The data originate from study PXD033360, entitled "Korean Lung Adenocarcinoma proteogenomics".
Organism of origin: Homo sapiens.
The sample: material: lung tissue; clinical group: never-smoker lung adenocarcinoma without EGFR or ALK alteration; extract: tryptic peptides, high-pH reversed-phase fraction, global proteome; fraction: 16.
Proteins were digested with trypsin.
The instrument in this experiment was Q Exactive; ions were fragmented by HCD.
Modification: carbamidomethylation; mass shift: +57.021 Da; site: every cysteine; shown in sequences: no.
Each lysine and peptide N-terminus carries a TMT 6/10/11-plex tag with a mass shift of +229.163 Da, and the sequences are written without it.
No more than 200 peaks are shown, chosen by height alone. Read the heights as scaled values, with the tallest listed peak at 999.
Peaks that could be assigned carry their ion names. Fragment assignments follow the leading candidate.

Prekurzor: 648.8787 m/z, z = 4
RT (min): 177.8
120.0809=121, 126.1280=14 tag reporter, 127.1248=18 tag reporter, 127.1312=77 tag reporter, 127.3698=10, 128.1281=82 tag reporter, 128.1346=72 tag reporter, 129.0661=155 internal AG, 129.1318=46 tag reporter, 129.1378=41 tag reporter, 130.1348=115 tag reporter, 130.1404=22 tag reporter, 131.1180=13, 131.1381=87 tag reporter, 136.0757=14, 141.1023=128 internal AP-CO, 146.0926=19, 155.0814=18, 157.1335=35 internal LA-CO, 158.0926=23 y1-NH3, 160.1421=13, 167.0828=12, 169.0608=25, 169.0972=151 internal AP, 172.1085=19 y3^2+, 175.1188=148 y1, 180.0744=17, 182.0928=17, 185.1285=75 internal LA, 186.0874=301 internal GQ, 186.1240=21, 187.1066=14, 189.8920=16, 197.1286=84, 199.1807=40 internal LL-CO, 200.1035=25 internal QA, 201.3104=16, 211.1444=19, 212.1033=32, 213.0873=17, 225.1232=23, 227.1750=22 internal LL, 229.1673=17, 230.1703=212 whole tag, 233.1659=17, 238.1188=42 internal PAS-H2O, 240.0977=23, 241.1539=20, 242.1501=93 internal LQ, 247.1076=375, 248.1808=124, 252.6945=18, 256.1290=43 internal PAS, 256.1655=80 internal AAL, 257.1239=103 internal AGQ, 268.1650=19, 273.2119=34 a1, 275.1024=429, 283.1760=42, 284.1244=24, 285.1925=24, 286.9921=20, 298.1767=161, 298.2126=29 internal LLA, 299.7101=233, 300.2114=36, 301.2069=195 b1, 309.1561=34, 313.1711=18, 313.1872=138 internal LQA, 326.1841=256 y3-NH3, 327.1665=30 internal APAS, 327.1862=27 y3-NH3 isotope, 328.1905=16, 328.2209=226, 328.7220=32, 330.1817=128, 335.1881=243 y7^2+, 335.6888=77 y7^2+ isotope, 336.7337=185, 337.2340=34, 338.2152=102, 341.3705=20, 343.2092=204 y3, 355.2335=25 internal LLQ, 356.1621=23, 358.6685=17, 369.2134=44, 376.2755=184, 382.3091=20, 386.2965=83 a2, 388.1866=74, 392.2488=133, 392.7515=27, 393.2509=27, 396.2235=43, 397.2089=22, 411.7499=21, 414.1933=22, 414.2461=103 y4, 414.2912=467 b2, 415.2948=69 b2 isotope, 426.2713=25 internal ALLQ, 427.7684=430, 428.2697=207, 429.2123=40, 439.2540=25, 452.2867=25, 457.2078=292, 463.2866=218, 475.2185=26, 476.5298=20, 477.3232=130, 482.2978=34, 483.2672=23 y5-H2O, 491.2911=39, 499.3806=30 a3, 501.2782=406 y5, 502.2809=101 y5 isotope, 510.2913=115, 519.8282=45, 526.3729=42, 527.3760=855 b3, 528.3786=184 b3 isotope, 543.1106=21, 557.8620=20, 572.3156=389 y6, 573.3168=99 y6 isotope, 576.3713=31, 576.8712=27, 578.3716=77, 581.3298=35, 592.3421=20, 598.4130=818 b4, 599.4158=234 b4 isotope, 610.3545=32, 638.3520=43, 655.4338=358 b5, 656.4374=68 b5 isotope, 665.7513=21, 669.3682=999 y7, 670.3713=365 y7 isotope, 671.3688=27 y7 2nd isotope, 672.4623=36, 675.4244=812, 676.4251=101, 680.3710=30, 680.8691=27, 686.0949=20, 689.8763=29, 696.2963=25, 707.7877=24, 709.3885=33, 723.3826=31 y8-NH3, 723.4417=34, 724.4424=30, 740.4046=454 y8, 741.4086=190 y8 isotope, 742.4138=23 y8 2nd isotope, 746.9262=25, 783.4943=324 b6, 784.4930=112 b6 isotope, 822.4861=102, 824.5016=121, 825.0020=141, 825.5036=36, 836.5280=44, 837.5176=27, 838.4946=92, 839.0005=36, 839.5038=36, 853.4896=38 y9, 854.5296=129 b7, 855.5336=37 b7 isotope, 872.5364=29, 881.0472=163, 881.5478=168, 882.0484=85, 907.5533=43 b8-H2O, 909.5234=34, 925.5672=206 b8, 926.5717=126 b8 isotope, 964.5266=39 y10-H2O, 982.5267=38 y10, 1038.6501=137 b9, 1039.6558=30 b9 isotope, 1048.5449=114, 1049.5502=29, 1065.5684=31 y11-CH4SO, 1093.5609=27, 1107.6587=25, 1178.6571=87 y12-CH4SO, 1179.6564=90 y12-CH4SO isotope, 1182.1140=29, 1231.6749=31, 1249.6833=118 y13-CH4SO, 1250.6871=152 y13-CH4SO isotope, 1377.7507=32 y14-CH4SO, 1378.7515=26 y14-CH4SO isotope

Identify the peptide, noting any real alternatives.
ALLAGQAALLQALM[Oxidation]ELAPASAPAR
Est. probability: 90%

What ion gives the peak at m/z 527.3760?
Peak at m/z 527.3760, assigned b3: the first 3 residues (ALL), charge 1+.

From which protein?
Protein HGH1 homolog (HGH1, Q9BTY7), residues 56 to 79.